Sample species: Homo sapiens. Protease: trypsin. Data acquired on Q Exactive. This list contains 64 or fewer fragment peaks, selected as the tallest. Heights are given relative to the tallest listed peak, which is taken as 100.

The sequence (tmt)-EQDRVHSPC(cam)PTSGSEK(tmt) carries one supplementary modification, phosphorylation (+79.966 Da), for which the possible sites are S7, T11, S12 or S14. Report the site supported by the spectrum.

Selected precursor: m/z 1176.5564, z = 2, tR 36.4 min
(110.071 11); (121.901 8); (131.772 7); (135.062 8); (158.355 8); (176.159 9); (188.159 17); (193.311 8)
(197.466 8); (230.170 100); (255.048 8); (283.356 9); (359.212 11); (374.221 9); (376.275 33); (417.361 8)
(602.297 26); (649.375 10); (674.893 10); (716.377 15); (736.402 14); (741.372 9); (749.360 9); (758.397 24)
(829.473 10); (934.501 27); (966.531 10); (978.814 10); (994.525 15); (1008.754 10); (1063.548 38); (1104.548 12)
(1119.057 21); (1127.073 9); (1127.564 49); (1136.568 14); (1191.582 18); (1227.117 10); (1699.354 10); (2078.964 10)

Putting the modification on S7 matches y7 at 934.501 and y9 at 1191.582; putting it on T11 does not. Ion(s) y5 at 736.402, y7 at 934.501 and y9 at 1191.582: match for S7, no match for S12. The ions y5 at 736.402, y7 at 934.501 and y9 at 1191.582 fit S7 and not S14. Position of the modification: S7. Written out: (tmt)-EQDRVHS(ph)PC(cam)PTSGSEK(tmt).

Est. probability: 99%
Matched peaks:
- y1, 376.275
- y4, 649.375
- y5, 736.402
- y7, 934.501
- y9, 1191.582
- b1, 359.212
- b3, 602.297
- b4, 758.397
- b6, 994.525
- b4-NH3, 741.372
- b7-H3PO4, 1063.548
- a6, 966.531
- parent-H3PO4++, 1127.564
- immonium H, 110.071
- cleaved tag, 230.170